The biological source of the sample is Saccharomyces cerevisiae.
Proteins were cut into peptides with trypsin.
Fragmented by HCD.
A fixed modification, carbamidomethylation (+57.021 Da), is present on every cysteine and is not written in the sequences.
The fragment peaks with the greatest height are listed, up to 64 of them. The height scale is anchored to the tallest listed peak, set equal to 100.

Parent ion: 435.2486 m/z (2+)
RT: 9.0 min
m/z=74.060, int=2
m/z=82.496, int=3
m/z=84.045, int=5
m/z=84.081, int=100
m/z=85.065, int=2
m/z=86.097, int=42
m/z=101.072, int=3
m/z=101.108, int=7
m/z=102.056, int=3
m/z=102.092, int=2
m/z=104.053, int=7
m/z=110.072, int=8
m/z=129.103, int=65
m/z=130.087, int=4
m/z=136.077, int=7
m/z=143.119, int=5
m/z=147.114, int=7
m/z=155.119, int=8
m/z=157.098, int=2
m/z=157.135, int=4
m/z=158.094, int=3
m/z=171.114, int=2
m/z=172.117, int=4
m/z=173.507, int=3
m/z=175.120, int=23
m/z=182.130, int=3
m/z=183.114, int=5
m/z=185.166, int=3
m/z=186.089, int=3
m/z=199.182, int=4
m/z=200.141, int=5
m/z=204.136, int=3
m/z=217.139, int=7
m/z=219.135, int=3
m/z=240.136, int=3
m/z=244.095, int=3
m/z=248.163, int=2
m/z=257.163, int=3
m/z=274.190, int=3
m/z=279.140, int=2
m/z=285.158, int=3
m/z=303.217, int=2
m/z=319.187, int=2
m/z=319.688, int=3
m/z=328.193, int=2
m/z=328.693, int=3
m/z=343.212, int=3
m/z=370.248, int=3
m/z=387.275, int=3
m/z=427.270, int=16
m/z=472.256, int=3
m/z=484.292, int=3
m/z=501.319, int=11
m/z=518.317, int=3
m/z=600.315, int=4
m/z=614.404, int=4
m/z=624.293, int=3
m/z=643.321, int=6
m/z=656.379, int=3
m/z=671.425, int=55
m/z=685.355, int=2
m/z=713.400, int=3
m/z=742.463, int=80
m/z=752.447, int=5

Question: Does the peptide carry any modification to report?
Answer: No, there is none to report.

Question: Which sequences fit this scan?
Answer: GVIQEPAR [95%]

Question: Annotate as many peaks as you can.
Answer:
- a(2), 129.103
- immonium L/I, 86.097
- y(1), 175.120
- immonium E-H2O, 84.045
- y(5), 600.315
- y(3), 343.212
- y(1)-NH3, 158.094
- y(6), 713.400
- y(4), 472.256
- immonium E, 102.056
- immonium Q, 101.072
- b(2), 157.098
Looks chimeric with: KAGLNIVR (2+), giving b(2) 200.141, b(3) 257.163, y(2) 274.190, b(4) 370.248, y(3) 387.275, b(5) 484.292, y(4) 501.319, y(5) 614.404, y(6) 671.425, y(7) 742.463